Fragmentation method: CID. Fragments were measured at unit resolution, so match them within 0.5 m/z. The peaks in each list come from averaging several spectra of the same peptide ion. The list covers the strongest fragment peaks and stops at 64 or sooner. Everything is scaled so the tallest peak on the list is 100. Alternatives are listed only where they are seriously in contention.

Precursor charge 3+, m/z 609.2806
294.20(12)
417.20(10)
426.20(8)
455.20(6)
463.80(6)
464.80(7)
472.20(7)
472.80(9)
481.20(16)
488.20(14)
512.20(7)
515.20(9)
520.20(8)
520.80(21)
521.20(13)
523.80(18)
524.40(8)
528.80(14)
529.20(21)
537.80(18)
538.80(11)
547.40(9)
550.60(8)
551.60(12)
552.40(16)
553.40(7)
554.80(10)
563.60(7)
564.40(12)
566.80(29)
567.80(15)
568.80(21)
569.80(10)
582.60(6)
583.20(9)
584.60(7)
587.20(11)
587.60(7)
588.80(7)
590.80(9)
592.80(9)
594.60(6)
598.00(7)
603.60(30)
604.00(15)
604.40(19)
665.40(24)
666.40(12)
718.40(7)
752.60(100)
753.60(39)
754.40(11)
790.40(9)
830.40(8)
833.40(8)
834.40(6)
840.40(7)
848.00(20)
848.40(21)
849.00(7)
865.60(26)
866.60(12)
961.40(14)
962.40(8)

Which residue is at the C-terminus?
Lysine, i.e. K.

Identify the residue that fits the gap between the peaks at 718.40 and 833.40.
The difference is 115.00, which corresponds to aspartate (D), residue mass 115.03.

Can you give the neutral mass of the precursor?
From (m/z − 1.00728) × 3 we get 1824.820 Da.

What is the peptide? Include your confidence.
MDKNNDDQISLEEFK (99%)

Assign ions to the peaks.
294.20: y(2) +FK | 552.40: y(4) +EE | 665.40: y(5) +L | 752.60: y(6) +S | 865.60: y(7) +I | 554.80: y(9)^2 +DQ | 790.40: y(13)^2 | 848.00: y(14)^2 +D | 718.40: b(6) | 833.40: b(7) +D | 417.20: b(7)^2 | 961.40: b(8) +Q | 481.20: b(8)^2 | 537.80: b(9)^2 +I | 840.40: b(14)^2 | 553.40: y(4) iso1 | 666.40: y(5) iso1 | 753.60: y(6) iso1 | 866.60: y(7) iso1 | 962.40: b(8) iso1

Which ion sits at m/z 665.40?
The peak at m/z 665.40 is the ion y(5), which here means the last 5 residues (LEEFK), charge 1+.

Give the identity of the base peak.
You are looking at y(6) at m/z 752.60, which corresponds to the last 6 residues (SLEEFK), charge 1+.